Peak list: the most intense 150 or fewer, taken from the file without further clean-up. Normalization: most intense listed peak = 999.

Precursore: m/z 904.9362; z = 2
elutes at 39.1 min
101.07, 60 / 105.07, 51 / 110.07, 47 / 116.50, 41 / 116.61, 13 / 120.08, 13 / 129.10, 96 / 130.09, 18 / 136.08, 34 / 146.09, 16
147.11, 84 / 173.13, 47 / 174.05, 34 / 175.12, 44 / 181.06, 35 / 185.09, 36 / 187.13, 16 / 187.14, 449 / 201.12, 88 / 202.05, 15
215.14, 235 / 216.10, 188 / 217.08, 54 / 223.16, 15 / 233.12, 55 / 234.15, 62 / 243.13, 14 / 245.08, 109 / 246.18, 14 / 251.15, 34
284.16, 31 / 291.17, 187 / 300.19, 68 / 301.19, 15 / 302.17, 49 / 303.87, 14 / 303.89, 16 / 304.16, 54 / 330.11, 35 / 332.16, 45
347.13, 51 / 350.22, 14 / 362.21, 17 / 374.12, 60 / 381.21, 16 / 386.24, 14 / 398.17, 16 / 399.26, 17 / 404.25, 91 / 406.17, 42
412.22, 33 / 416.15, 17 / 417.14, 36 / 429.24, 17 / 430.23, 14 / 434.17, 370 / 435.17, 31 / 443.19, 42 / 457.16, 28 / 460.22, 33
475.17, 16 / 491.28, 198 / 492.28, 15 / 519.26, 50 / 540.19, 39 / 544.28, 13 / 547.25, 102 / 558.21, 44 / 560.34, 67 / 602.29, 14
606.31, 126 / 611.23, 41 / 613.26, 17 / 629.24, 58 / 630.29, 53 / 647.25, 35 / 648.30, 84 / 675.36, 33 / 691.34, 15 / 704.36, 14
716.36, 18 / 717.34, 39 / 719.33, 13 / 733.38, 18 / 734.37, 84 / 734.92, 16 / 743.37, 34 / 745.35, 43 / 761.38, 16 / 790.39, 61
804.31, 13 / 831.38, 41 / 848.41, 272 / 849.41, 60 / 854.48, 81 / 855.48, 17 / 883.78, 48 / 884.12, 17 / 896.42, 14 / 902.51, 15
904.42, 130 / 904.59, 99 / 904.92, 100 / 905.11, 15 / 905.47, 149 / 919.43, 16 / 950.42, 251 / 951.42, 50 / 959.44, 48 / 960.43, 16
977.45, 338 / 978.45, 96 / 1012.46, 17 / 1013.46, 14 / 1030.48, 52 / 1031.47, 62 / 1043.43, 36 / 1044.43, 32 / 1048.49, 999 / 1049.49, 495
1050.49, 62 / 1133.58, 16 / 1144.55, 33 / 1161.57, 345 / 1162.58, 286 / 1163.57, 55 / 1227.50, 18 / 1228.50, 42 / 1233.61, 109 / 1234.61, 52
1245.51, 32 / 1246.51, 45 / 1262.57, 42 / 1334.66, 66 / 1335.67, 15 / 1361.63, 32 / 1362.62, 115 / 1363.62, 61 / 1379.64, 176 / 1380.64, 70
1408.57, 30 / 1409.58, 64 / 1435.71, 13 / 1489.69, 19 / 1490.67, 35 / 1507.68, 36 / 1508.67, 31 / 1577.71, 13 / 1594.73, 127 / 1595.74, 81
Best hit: TLSQW(+31.99)IAENQDSLGSK 0.90
PTMs: dioxidation on W5
Molecular formula: C76H121N21O30
Calculated monoisotopic mass: 1807.8588 Da
Matched intensity: 68%
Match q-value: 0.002
Measured neutral mass: 1807.858 Da
Annotation:
m/z 101.07: imm(Q)
m/z 129.10: y1-H2O
m/z 130.09: y1-NH3
m/z 147.11: y1
m/z 173.13: LS-CO internal
m/z 187.14: a2
m/z 201.12: LS internal
m/z 215.14: b2
m/z 216.10: SQ internal
m/z 234.15: y2
m/z 284.16: b3-H2O
m/z 291.17: y3
m/z 302.17: b3
m/z 304.16: W(+31.99)I-CO internal
m/z 332.16: W(+31.99)I internal
m/z 347.13: QW(+31.99) internal
m/z 386.24: y4-H2O
m/z 404.25: y4
m/z 412.22: b4-H2O
m/z 416.15: SQW(+31.99)-H2O internal
m/z 430.23: b4
m/z 434.17: SQW(+31.99) internal
m/z 435.17: SQW(+31.99) internal isotope
m/z 443.19: AENQ internal
m/z 460.22: QW(+31.99)I internal
m/z 491.28: y5
m/z 492.28: y5 isotope
m/z 547.25: LSQW(+31.99) internal
m/z 606.31: y6
m/z 630.29: b5-H2O
m/z 648.30: b5
m/z 716.36: y7-H2O
m/z 717.34: y7-NH3
m/z 733.38: a6
m/z 734.37: y7
m/z 743.37: b6-H2O
m/z 745.35: y13-H2O 2+
m/z 761.38: b6
m/z 831.38: y8-NH3
m/z 848.41: y8
m/z 849.41: y8 isotope
m/z 959.44: y9-H2O
m/z 960.43: y9-NH3
m/z 977.45: y9
m/z 978.45: y9 isotope
m/z 1030.48: y10-H2O
m/z 1031.47: y10-NH3
m/z 1048.49: y10
m/z 1049.49: y10 isotope
m/z 1050.49: y10 2nd isotope
m/z 1144.55: y11-NH3
m/z 1161.57: y11
m/z 1162.58: y11 isotope
m/z 1163.57: y11 2nd isotope
m/z 1361.63: y12-H2O
m/z 1362.62: y12-NH3
m/z 1363.62: y12-NH3 isotope
m/z 1379.64: y12
m/z 1380.64: y12 isotope
m/z 1489.69: y13-H2O
m/z 1490.67: y13-NH3
m/z 1577.71: y14-NH3
m/z 1594.73: y14
m/z 1595.74: y14 isotope

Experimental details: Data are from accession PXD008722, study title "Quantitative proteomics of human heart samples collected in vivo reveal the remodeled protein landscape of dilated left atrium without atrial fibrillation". This sample is of Homo sapiens origin. Recorded for this sample: material: right atrium biopsy; clinical group: mitral valve regurgitation; fraction: 6. Enzymatic digestion was performed using trypsin. Fragmentation: HCD; instrument: Q Exactive.